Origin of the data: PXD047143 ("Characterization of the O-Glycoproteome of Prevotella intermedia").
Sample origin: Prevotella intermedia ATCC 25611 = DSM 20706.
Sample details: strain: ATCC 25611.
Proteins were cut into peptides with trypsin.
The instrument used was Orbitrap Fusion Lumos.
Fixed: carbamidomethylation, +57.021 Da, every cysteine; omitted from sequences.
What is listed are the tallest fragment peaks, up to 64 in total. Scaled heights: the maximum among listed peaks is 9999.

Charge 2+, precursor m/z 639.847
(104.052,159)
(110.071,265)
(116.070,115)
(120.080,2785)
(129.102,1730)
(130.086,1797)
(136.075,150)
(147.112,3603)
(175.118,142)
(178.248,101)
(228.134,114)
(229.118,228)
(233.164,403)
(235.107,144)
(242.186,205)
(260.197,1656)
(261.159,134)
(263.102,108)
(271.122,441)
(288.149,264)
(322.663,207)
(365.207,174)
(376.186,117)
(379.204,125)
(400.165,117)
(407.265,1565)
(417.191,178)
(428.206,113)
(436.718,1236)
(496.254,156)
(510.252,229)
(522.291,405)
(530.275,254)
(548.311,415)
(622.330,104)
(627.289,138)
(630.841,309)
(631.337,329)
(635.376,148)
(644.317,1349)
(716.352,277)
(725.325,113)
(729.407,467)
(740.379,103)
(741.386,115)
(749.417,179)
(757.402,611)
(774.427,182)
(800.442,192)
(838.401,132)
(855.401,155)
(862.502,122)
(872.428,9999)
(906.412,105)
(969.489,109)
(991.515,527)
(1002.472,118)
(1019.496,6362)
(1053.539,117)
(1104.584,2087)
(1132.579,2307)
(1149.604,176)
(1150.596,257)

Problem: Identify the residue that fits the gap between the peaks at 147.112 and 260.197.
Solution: With a residue mass of 113.084, leucine or isoleucine (L/I) matches the gap of 113.085.

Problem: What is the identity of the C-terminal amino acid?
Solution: Lysine [K].

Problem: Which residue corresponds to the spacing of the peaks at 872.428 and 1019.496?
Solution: Measured gap 147.068 versus residue mass 147.068: a match to phenylalanine (F).

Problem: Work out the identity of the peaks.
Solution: y1 at 147.112 | y2 at 260.197 | y3 at 407.265 | y4 at 522.291 | y5 at 635.376 | y6 at 749.417 | y7 at 862.502 | b2 at 288.149 | b3 at 417.191 | b4 at 530.275 | b5 at 644.317 | b5(2+) at 322.663 | b6 at 757.402 | b6(2+) at 379.204 | b7 at 872.428 | b7(2+) at 436.718 | b8 at 1019.496 | b8(2+) at 510.252 | b9 at 1132.579 | y1-H2O at 129.102 | y1-NH3 at 130.086 | y2-H2O at 242.186 | b2-NH3 at 271.122 | b3-NH3 at 400.165 | b5-NH3 at 627.289 | b6-NH3 at 740.379 | b7-NH3 at 855.401 | b7-NH3(2+) at 428.206 | b8-NH3 at 1002.472 | a6 at 729.407 | a9 at 1104.584 | precursor-H2O(2+) at 630.841 | precursor-NH3(2+) at 631.337 | int. LN at 228.134 | int. ID at 229.118 | int. FI-CO at 233.164 | int. DF-CO at 235.107 | int. FI at 261.159 | int. DF at 263.102 | int. IDF at 376.186 | immonium M at 104.052 | immonium F at 120.080

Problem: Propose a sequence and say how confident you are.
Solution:
1) MRELNIDFIK (almost certain, 99%)

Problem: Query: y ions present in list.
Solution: y1, y2, y3, y4, y5, y6 and y7.

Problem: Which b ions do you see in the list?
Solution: b2, b3, b4, b5, b6, b7, b8 and b9.

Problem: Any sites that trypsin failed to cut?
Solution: 1 found, after R2.

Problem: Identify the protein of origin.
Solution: AraC family transcriptional regulator (CLI71_04715, A0A0H5B2G7), residues 1 to 10; the same sequence is also encoded elsewhere (other genes: 1).